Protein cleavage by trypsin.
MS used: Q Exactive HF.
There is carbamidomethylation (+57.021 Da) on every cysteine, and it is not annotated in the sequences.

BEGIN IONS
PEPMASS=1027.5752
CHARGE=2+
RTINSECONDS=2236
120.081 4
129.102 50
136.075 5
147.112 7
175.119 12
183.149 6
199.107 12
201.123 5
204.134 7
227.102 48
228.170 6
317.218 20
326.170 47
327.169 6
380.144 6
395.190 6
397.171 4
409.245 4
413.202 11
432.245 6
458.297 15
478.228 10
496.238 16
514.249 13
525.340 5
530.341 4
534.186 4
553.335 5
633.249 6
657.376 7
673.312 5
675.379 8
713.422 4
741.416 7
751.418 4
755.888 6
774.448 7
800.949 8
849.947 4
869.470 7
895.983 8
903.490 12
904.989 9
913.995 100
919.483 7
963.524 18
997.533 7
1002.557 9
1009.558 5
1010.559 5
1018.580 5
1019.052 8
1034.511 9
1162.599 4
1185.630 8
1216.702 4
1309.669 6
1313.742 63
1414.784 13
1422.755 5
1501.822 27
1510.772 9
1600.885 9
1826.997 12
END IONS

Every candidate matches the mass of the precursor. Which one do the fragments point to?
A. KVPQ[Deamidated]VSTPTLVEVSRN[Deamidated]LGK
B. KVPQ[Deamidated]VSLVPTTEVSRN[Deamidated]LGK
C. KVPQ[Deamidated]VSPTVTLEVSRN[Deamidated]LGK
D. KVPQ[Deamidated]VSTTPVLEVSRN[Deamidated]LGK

A (KVPQ[Deamidated]VSTPTLVEVSRN[Deamidated]LGK). Matched b and y fragment ions: 23 for A, 18 for B, 19 for C and 21 for D.

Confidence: very high, 98%
Annotated peaks: 129.102 (y1-H2O); 147.112 (y1); 199.107 (internal-TP); 204.134 (y2); 227.102 (internal-PQ[Deamidated]); 228.170 (b2); 317.218 (y3); 326.170 (internal-VPQ[Deamidated]); 413.202 (internal-PQ[Deamidated]VS); 432.245 (y4); 514.249 (internal-PQ[Deamidated]VST); 525.340 (a5); 553.335 (b5); 657.376 (y12 2+); 675.379 (y6); 713.422 (a7); 741.416 (b7); 751.418 (y14 2+); 774.448 (y7); 800.949 (y15 2+); 869.470 (b16 2+); 903.490 (y8); 904.989 (y17-H2O 2+); 913.995 (y17 2+); 963.524 (y18 2+); 1002.557 (y9); 1018.580 (parent-H2O 2+); 1216.702 (y11); 1313.742 (y12); 1414.784 (y13); 1501.822 (y14); 1600.885 (y15); 1826.997 (y17)